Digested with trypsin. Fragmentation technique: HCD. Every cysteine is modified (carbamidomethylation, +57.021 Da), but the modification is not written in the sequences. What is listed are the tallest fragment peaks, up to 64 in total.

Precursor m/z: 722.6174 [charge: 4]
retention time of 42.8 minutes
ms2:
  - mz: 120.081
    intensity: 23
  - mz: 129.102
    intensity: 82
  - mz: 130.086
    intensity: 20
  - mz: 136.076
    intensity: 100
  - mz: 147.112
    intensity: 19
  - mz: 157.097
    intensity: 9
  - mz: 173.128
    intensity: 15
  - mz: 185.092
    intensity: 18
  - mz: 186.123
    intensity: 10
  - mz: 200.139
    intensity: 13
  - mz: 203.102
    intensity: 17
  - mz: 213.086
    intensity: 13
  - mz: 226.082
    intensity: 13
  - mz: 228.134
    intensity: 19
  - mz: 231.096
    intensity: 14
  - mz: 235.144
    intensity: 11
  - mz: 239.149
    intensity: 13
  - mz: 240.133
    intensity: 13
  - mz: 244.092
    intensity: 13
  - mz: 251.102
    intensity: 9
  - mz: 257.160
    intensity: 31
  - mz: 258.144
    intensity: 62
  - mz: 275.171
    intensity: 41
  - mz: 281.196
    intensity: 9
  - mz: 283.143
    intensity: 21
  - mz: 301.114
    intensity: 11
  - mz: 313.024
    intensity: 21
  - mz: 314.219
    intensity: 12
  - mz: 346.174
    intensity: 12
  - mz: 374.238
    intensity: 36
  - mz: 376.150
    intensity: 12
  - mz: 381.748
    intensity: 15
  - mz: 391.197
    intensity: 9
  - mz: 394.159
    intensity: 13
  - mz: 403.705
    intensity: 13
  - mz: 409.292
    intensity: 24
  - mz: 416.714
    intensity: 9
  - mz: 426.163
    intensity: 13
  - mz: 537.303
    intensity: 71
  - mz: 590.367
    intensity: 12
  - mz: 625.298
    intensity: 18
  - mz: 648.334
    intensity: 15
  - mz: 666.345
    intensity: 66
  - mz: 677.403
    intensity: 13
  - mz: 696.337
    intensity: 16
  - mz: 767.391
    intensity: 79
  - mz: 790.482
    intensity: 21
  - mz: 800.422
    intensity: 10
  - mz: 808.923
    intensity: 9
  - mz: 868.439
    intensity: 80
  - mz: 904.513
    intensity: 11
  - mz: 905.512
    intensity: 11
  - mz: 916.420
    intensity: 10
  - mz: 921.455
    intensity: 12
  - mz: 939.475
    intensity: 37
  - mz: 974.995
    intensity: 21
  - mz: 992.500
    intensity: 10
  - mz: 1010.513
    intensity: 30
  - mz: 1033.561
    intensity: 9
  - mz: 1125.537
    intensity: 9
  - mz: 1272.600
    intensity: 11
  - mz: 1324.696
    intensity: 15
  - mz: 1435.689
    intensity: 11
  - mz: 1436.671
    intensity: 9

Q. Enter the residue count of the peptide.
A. Number of residues: 25.

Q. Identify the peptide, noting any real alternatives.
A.
- KGKIYSLNEGYAKYFDAATTEYVQK (near certain)

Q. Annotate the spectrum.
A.
imm. Y: 136.076
y1-H2O: 129.102
y7: 868.439
y6: 767.391
y4: 537.303
y5: 666.345
y2-NH3: 258.144
y2: 275.171
y8: 939.475
y3: 374.238
y2-H2O: 257.160
y9: 1010.513
b4-H2O: 409.292
imm. F: 120.081
b7: 790.482
b17 2+: 974.995
y1-NH3: 130.086
y1: 147.112
internal-LN: 228.134
internal-TT-H2O: 185.092
internal-TT: 203.102
b12: 1324.696
y5-H2O: 648.334
internal-TE: 231.096
internal-TE-H2O: 213.086
internal-AK: 200.139
internal-TEY: 394.159
internal-YFD: 426.163
internal-NE-H2O: 226.082
b6: 677.403
internal-NE: 244.092
b5: 590.367
y8-H2O: 921.455
internal-TEY-H2O: 376.150
b3: 314.219
internal-NEG: 301.114
b8 M+1: 905.512
b8: 904.513
y11: 1272.600
y9-H2O: 992.500
b2: 186.123
b9: 1033.561
internal-YS: 251.102
y10: 1125.537
internal-YVQ: 391.197

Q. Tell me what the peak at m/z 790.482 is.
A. At m/z 790.482: b7, corresponding to the first 7 residues (KGKIYSL), charge 1+.

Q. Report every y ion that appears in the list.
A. y1, y2, y3, y4, y5, y6, y7, y8, y9, y10 and y11.

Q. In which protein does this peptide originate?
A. Fructose-1,6-bisphosphatase isozyme 2 (FBP2, O00757), residues 206 to 230.